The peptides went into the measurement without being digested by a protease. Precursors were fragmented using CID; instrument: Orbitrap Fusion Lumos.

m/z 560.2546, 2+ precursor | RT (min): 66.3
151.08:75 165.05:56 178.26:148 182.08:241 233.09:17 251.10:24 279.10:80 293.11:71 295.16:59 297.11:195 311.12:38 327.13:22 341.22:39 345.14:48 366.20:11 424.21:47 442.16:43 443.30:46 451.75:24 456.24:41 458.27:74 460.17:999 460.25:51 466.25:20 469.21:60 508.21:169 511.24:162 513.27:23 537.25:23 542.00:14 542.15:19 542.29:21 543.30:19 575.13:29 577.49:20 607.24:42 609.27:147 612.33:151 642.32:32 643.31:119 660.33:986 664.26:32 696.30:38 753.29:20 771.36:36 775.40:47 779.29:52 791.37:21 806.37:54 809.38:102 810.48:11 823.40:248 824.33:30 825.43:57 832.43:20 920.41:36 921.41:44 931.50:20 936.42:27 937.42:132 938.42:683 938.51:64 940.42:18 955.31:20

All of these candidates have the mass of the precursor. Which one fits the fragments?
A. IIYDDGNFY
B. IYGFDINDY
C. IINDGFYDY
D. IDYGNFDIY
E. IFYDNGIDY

Final answer: C, IINDGFYDY. Match counts for b and y ions: 3 for A, 4 for B, 12 for C, 3 for D and 5 for E.

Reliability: 0.99
Fragment annotation: y3 = 460.17, b6 = 660.33, b8 = 938.42, b7 = 823.40, y1 = 182.08, y2 = 297.11, b6-NH3 = 643.31, y2-H2O = 279.10, b7-NH3 = 806.37, y6 = 779.29, y3-H2O = 442.16, y4 = 607.24, b4 = 456.24, b3 = 341.22, b8-H2O = 920.41, b6-H2O = 642.32, y5 = 664.26, b5 = 513.27
Likely interfering peptide: FSNPYSIEY (2+), giving y2 = 311.12, y3 = 424.21, y4 = 511.24, b5 = 609.27, b6 = 696.30, y6 = 771.36, b7 = 809.38